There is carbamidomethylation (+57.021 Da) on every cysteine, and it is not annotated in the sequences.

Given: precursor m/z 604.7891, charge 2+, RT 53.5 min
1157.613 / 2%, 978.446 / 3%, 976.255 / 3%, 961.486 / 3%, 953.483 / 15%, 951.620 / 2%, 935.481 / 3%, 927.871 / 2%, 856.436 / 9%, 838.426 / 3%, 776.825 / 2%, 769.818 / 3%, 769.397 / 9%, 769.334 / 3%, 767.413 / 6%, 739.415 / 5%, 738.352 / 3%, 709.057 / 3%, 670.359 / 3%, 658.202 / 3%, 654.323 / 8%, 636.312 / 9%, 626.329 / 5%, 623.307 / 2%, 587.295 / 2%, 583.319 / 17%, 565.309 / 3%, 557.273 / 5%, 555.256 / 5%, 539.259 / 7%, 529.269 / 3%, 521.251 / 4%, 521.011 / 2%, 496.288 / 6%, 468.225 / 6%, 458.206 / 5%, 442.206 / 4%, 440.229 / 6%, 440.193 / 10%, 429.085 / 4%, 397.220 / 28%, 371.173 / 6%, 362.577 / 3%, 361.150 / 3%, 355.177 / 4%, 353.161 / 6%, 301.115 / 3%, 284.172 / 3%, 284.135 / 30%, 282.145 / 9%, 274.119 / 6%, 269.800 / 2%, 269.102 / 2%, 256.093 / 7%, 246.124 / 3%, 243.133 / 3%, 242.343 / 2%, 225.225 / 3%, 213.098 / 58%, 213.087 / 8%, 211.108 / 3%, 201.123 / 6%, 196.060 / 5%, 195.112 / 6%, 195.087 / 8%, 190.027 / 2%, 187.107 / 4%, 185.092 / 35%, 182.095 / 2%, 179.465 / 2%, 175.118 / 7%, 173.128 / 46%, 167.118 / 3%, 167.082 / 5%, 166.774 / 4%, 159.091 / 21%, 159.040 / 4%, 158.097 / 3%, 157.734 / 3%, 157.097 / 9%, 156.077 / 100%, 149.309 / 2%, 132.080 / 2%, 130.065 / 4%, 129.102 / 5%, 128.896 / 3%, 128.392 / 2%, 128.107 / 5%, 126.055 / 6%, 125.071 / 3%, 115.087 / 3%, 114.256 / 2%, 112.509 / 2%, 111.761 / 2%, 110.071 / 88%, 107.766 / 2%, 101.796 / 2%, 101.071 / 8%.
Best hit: [Carbamyl]-DPPSWSVLAGH (0.99)
Modifications: carbamylation on the N-terminus
Molecular formula: C54H77N15O17
Monoisotopic mass: 1207.5622 Da
Precursor mass error: +1.2 ppm
Explained intensity: 66%
Protein: Talin-1 (TLN1, Q9Y490)
Protein's organism: Homo sapiens
Measured neutral mass: 1207.564 Da
Matched peaks:
110.071 → Imm-H
156.077 → y1
157.097 → PS-CO internal
159.040 → b1
159.091 → Imm-W
167.082 → PS-H2O internal
167.118 → PP-CO internal
185.092 → PS internal
187.107 → SV internal
195.087 → y2-H2O
195.112 → PP internal
213.098 → y2
246.124 → SW-CO internal
256.093 → b2
274.119 → SW internal
282.145 → PPS internal
284.135 → y3
353.161 → PSW-H2O internal
361.150 → SWS internal
371.173 → PSW internal
397.220 → y4
458.206 → PSWS internal
468.225 → PPSW internal
496.288 → y5
555.256 → PPSWS internal
557.273 → PSWSV internal
565.309 → y6-H2O
583.319 → y6
654.323 → PPSWSV internal
670.359 → PSWSVL internal
769.397 → y7
838.426 → y8-H2O
856.436 → y8
935.481 → y9-H2O
953.483 → y9

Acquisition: Source species: Homo sapiens. Sample details: clinical group: histologically normal; time: adult; material: platelets; extract: basic reversed-phase peptide fractionation; method: basic reversed-phase fractionation, LTQ Orbitrap Velos; fraction: 10. The method of fragmentation was HCD.